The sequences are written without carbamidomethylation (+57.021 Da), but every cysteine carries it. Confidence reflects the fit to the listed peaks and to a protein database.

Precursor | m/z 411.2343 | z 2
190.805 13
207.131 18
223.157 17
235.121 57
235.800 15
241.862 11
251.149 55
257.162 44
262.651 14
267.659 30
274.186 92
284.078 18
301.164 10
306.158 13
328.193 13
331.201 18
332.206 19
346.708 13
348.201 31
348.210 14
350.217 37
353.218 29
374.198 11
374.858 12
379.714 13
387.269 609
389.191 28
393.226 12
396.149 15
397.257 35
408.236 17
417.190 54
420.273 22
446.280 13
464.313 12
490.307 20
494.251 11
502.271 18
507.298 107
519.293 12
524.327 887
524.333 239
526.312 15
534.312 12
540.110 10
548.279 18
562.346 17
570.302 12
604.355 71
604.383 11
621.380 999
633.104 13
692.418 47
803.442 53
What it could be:
1) EAPHLVR (99%)
Modifications: none; Intensity explained: 76%; Cleavages seen: 5 of 6; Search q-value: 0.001; Source protein: Alpha-L-iduronidase (IDUA, A0AAA9TNQ4); Position in protein: 26-32; Precursor neutral mass: 820.454 Da; Termini: one end was not made by the enzyme; Residues whose order the peaks leave open: V6-R7
Assigned peaks: 251.149 internal HL | 257.162 y2-17 | 274.186 y2 | 346.708 y6(2+) | 348.201 internal PHL | 350.217 internal HLV | 387.269 y3 | 417.190 b4-18 | 507.298 y4-17 | 524.327 y4 | 548.279 b5 | 604.355 y5-17 | 621.380 y5 | 692.418 y6

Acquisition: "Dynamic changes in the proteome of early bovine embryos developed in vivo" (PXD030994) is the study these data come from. Taxonomy: Bos taurus. The peptides result from digestion with trypsin. Measured on timsTOF Pro.